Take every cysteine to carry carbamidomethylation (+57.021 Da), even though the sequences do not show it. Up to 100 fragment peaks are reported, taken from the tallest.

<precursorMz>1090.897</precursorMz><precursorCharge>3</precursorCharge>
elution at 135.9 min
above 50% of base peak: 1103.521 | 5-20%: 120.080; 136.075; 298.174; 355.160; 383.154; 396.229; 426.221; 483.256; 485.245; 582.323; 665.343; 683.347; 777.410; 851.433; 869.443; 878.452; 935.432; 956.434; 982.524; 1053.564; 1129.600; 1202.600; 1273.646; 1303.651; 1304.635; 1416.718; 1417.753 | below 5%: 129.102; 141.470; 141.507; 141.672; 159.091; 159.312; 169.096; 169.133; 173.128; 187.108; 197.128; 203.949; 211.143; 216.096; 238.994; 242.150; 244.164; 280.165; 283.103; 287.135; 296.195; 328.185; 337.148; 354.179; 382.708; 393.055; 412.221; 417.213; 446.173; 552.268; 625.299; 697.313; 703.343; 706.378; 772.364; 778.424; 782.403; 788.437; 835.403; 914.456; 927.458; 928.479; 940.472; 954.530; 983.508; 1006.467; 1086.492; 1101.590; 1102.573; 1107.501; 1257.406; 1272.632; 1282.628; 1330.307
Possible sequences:
1) MK(+4.03)EIAEAYLGYPVTNAVITVPAYFNDSQR(+6.02) - 0.99
Modified residues: a SILAC label on K2 and a heavy SILAC label on R29 | Molecular formula: C142[13C]6H222[2H]4N36O45S | Calculated mass: 3269.6676 Da | Bond coverage: 15 of 28 | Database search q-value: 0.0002 | Species: Homo sapiens | Observed mass: 3269.669 Da | Stretches of unproven order: M1-E6, G10-Y11, P12-A16, N25-D26, S27-R29
Fragment assignments: 396.229 y3 | 625.299 y5 | 772.364 y6 | 935.432 y7 | 1006.467 y8 | 1103.521 y9 | 552.268 y9(2+) | 1202.600 y10 | 1303.651 y11 | 1416.718 y12 | 706.378 b6 | 777.410 b7 | 940.472 b8 | 1053.564 b9 | 1273.646 b11 | 878.452 b16(2+) | 1086.492 y9-NH3 | 280.165 b5-H2O(2+) | 869.443 b16-H2O(2+) | 169.096 internal PA | 169.133 internal PV-CO | 197.128 internal PV | 216.096 internal TN | 287.135 internal TNA | 298.174 internal PVT | 412.221 internal PVTN | 417.213 internal GYPV | 483.256 internal PVTNA | 582.323 internal PVTNAV | 120.080 F immonium | 136.075 Y immonium

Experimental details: Source organism: Homo sapiens. Recorded for this sample: strain: HEK293T; material: cells; extract: FLAG pull-down of PP7-tagged RNA. Peptides were generated by digestion with trypsin. Fragmentation by HCD; spectra measured on Orbitrap Fusion.